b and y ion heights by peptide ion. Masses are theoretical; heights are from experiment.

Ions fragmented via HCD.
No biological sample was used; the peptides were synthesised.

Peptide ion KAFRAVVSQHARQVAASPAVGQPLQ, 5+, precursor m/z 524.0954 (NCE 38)
m/z 147.076: 1000 = y1
m/z 260.160: 98 = y2
m/z 357.213: 324 = y3
m/z 451.262: 77 = b12+++
m/z 493.948: 192 = b13+++
m/z 494.290: 170 = b9++
m/z 526.971: 236 = b14+++
m/z 550.650: 273 = b15+++
m/z 574.329: 300 = b16+++
m/z 598.338: 112 = b11++
m/z 603.339: 499 = b17+++
m/z 635.690: 147 = b18+++
m/z 659.369: 83 = b19+++
m/z 676.389: 229 = b12++
m/z 740.418: 102 = b13++
m/z 789.952: 148 = b14++
m/z 825.471: 263 = b15++
m/z 860.990: 352 = b16++
m/z 896.484: 364 = y9
m/z 904.506: 377 = b17++
m/z 988.550: 311 = b19++

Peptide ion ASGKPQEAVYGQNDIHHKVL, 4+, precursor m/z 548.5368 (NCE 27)
m/z 132.102: 81 = y1
m/z 159.076: 191 = b2
m/z 231.170: 52 = y2
m/z 317.195: 23 = y5++
m/z 344.193: 20 = b4
m/z 349.677: 153 = b7++
m/z 359.265: 98 = y3
m/z 373.737: 55 = y6++
m/z 385.196: 255 = b8++
m/z 434.730: 29 = b9++
m/z 441.898: 161 = y11+++
m/z 474.921: 16 = y12+++
m/z 488.272: 37 = y8++
m/z 496.324: 114 = y4
m/z 516.261: 36 = b10++
m/z 552.301: 58 = y9++
m/z 569.304: 62 = b6
m/z 580.812: 518 = y10++
m/z 616.651: 246 = y16+++
m/z 633.383: 54 = y5
m/z 654.326: 68 = b18+++
m/z 659.350: 63 = y17+++
m/z 662.344: 1000 = y11++
m/z 678.357: 551 = y18+++
m/z 687.348: 31 = b19+++
m/z 698.347: 262 = b7
m/z 707.368: 784 = y19+++
m/z 711.878: 306 = y12++
m/z 747.397: 119 = y13++
m/z 769.384: 373 = b8
m/z 811.918: 44 = y14++
m/z 868.452: 137 = b9
m/z 924.474: 266 = y16++
m/z 975.537: 37 = y8
m/z 1160.617: 22 = y10

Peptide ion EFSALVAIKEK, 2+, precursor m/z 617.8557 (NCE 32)
m/z 147.113: 88 = y1
m/z 276.155: 171 = y2
m/z 277.118: 261 = b2
m/z 294.689: 5 = y5++
m/z 344.224: 23 = y6++
m/z 364.150: 108 = b3
m/z 400.766: 68 = y7++
m/z 404.250: 485 = y3
m/z 435.187: 82 = b4
m/z 436.284: 60 = y8++
m/z 479.800: 156 = y9++
m/z 517.334: 291 = y4
m/z 548.271: 63 = b5
m/z 553.334: 87 = y10++
m/z 588.372: 917 = y5
m/z 647.340: 20 = b6
m/z 687.440: 1000 = y6
m/z 718.377: 24 = b7
m/z 800.524: 556 = y7
m/z 831.461: 8 = b8
m/z 871.561: 303 = y8
m/z 958.593: 730 = y9
m/z 1088.599: 19 = b10
m/z 1105.662: 28 = y10